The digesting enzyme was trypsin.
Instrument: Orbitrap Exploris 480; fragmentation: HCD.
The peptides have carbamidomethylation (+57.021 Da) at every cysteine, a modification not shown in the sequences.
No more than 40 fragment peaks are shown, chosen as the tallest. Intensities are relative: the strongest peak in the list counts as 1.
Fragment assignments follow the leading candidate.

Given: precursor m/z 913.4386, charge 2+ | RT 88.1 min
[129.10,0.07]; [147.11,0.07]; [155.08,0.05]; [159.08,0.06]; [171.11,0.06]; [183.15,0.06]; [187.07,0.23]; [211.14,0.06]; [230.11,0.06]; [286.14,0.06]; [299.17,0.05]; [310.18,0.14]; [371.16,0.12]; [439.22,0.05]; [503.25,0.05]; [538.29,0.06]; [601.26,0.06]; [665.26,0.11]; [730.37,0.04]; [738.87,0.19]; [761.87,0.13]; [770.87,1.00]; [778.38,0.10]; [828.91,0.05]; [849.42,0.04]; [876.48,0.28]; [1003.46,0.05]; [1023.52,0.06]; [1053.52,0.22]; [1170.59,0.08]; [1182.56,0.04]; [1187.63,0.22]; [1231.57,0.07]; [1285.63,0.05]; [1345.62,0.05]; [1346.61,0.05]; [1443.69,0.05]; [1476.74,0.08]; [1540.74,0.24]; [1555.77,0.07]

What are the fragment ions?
{"y1-H2O+": 129.10, "y1+": 147.11, "internal-PG": 155.08, "a2+": 159.08, "internal-AV": 171.11, "internal-PL-CO": 183.15, "b2+": 187.07, "internal-PL": 211.14, "b3+": 286.14, "y2+": 310.18, "internal-PGTD": 371.16, "y3+": 439.22, "y8-H2O++": 503.25, "y4+": 538.29, "internal-PGTDFM(ox)": 665.26, "y13-CH4SO++": 738.87, "y13-H2O++": 761.87, "y13++": 770.87, "y7+": 876.48, "y8+": 1023.52, "y9+": 1170.59, "y10+": 1285.63, "y12+": 1443.69, "y13-CH4SO+": 1476.74, "y13+": 1540.74}

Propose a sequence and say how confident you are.
DAVPGTDFM(ox)PLQVEYK, almost certain

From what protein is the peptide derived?
Polyribonucleotide nucleotidyltransferase (pnp, Q8A4N6, Bacteroides thetaiotaomicron), residues 50 to 65; number of other genes with the same peptide: 2.